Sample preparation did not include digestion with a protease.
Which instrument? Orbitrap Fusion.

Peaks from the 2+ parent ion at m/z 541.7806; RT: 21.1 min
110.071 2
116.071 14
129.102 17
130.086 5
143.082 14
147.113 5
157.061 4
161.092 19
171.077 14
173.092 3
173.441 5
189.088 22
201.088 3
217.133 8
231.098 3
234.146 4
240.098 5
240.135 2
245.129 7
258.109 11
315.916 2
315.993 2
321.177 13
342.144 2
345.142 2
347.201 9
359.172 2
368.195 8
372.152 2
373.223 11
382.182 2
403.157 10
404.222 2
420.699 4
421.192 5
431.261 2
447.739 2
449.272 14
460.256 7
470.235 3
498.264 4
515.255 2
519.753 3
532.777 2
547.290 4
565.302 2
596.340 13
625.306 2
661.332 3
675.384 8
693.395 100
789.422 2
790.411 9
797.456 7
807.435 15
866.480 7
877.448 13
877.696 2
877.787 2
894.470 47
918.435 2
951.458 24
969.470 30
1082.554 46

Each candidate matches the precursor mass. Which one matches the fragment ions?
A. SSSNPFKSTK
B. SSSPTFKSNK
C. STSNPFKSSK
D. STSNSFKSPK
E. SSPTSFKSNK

C, that is, STSNPFKSSK. The b and y ions that match come to 2 for A, 2 for B, 13 for C, 9 for D and 2 for E.

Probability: 0.99
Peak identities: y1-H2O 129.102, y1-NH3 130.086, y1 147.113, a2 161.092, b2-H2O 171.077, b2 189.088, int PF-CO 217.133, y2 234.146, int PF 245.129, b3-H2O 258.109, y3 321.177, y6 2+ 347.201, int NPF 359.172, b4-H2O 372.152, int PFK 373.223, y7 2+ 404.222, y4-H2O 431.261, y8 2+ 447.739, y4 449.272, int PFKS 460.256, y9 2+ 498.264, prec-H2O 2+ 532.777, int PFKSS 547.290, y5 596.340, y6-H2O 675.384, y6 693.395, y7-H2O 789.422, y7-NH3 790.411, y7 807.435, y8-NH3 877.448, y8 894.470, b9-H2O 918.435, prec 1082.554